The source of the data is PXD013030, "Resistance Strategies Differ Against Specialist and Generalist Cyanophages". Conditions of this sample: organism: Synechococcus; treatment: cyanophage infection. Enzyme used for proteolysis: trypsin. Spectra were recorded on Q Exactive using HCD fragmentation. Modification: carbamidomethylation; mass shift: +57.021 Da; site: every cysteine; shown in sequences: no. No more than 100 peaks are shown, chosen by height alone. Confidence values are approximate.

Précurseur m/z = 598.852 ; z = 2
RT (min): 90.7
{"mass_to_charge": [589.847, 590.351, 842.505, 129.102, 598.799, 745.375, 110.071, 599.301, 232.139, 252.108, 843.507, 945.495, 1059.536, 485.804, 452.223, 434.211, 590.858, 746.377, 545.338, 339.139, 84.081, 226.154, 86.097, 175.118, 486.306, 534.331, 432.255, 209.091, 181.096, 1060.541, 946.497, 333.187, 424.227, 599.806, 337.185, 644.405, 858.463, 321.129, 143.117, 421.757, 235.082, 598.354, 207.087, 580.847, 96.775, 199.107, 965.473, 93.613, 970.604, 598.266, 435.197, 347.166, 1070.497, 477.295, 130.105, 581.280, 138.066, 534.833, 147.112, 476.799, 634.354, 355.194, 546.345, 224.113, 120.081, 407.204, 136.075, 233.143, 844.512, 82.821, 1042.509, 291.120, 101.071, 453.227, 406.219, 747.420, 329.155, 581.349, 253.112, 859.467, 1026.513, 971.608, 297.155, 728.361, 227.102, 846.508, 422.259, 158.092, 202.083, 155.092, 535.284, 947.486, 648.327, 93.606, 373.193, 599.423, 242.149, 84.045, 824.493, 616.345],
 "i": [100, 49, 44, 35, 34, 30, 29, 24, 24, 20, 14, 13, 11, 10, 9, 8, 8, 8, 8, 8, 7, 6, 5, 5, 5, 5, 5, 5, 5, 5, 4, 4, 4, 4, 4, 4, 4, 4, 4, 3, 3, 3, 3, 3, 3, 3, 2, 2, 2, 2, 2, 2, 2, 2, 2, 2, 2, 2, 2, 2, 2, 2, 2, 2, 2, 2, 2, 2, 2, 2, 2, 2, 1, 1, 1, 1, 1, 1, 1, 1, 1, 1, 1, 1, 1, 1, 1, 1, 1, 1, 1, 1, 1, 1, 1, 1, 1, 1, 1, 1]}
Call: EPKPTVLVSAR
Confidence: high, 99%
Modified residues: none
Molecular formula: C53H93N15O16
Measured neutral mass: 1195.689 Da
Order taken from the database: P4-T5, S9-A10
Annotated peaks: 84.05: imm. E-H2O, 84.08: imm. K-NH3, 86.10: imm. L/I, 158.09: y1-NH3+, 175.12: y1+, 199.11: a2+, 209.09: b2-H2O+, 226.15: internal PK, 227.10: b2+, 333.19: y3+, 337.19: b3-H2O+, 355.19: b3+, 421.76: y8++, 422.26: y8++ isotope, 432.26: y4+, 476.80: y9-H2O++, 477.30: y9-NH3++, 485.80: y9++, 486.31: y9++ isotope, 534.33: y10++, 534.83: y10++ isotope, 535.28: b5-H2O+, 545.34: y5+, 546.35: y5+ isotope, 589.85: parent-H2O++, 590.35: parent-H2O++ isotope, 590.86: parent-H2O++ 2nd isotope, 634.35: b6-H2O+, 644.41: y6+, 824.49: y8-H2O+, 842.51: y8+, 843.51: y8+ isotope, 844.51: y8+ 2nd isotope, 846.51: b8-H2O+, 970.60: y9+, 971.61: y9+ isotope